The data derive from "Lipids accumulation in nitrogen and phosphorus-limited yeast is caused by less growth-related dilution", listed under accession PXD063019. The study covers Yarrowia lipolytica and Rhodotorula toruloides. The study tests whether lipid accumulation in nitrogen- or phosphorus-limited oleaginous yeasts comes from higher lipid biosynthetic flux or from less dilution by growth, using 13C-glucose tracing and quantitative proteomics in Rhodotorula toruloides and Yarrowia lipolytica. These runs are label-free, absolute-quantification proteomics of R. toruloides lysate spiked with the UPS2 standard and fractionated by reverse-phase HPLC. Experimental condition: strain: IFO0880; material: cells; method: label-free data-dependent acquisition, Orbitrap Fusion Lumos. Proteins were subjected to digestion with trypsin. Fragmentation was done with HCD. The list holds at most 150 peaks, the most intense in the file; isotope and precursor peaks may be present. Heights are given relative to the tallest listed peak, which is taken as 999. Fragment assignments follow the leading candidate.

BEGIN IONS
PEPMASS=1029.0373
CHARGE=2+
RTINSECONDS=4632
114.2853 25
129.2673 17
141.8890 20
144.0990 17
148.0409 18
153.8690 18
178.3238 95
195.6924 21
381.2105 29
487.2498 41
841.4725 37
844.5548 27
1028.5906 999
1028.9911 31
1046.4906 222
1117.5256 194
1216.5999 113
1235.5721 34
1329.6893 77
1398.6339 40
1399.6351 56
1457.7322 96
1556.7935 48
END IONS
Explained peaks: 1046.49 [y_10], 1117.53 [y_11 +A], 1216.60 [y_12 +V], 1329.69 [y_13 +L], 1457.73 [y_14 +Q], 1556.79 [y_15 +V], 841.47 [b_9]
Sequences that fit: {"ISSGGVVQLVAPSAADEMGLR": "fairly high"}
Calculated mass: 2056.0623 Da
Intensity explained: 35%
Protein's organism: Rhodotorula toruloides
Neutral mass: 2056.060 Da
Order not shown by the fragments: I1-V6, P12-R21